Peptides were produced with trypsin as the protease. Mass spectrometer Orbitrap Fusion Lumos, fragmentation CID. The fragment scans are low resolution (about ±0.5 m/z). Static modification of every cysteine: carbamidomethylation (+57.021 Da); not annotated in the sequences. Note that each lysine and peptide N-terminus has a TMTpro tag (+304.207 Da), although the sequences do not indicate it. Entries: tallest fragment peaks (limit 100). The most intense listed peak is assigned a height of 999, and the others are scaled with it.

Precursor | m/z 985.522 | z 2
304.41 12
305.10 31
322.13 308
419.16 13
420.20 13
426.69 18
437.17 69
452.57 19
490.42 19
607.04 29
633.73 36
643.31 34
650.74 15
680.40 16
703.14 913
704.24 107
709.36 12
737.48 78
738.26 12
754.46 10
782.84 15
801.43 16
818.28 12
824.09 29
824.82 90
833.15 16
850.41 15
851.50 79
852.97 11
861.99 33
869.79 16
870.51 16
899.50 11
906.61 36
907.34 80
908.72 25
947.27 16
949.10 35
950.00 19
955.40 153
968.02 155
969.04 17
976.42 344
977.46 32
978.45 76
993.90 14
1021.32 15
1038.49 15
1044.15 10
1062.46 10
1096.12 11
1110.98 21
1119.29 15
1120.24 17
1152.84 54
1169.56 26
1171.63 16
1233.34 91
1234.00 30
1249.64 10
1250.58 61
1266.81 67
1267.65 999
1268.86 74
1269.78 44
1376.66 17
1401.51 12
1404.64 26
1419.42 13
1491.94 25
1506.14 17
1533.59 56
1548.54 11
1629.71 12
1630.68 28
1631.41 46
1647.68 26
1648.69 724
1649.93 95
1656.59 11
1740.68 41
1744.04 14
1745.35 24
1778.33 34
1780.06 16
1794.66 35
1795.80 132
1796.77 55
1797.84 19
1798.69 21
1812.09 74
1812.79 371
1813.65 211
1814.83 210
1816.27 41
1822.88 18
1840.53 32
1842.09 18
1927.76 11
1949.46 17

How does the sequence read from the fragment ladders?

A precursor at m/z 985.522 with charge 2+ means a neutral mass of 1969.029 Da.

y ladder, starting at 19.018 for water plus a proton, read from the C-terminus:
y2 322.13: +303.11 = a gap consistent with F + R, or M(+15.99) + R
y3 437.17: +115.04 = D
y5 703.14: +265.97 = a gap consistent with E + H
y7 949.10: +245.96 = a gap consistent with D + M, or F + V, or M(+15.99) + V
y? 1233.34: +284.24 = a gap consistent with F + H, or H + M(+15.99), or Q + R
Interval from the last y ion to the full peptide (MH+): 736.70 = K(+304.21) with the terminal +304.21

b series from the N-terminal end, starting value H+ (1.007):
b1 737.48: +736.47 = K(+304.21) with the terminal +304.21
b2 851.50: +114.02 = N
b3 908.72: +57.22 = G
b5 1152.84: +244.12 = a gap consistent with D + E, or F + P, or L/I + M, or M(+15.99) + P
b6 1267.65: +114.81 = D
b7 1404.64: +136.99 = H
b8 1533.59: +128.95 = E
b9 1648.69: +115.10 = D
b10 1795.80: +147.11 = F
The whole peptide (MH+ - H2O) lies 156.23 above the last b ion, matching R

Across the two ladders, b 908.72 to the complement of y 949.10: 113.22 = L/I
Across the two ladders, b 1152.84 to the complement of y 949.10: 130.90 = M

The peptide matched here is KNGLMDHEDFR; its mass is calculated as 1969.034 Da. Caveat: nothing in these steps tells L from I.

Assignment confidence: 99%
Peak annotations:
- 305.10: y2-NH3
- 322.13: y2
- 437.17: y3
- 703.14: y5
- 704.24: y5 isotope
- 737.48: b1
- 824.82: b9++
- 851.50: b2
- 908.72: b3
- 949.10: y7
- 950.00: y7 isotope
- 976.42: parent-H2O++
- 1152.84: b5
- 1233.34: y10
- 1250.58: b6-NH3
- 1267.65: b6
- 1404.64: b7
- 1533.59: b8
- 1630.68: b9-H2O
- 1648.69: b9
- 1795.80: b10
- 1796.77: b10 isotope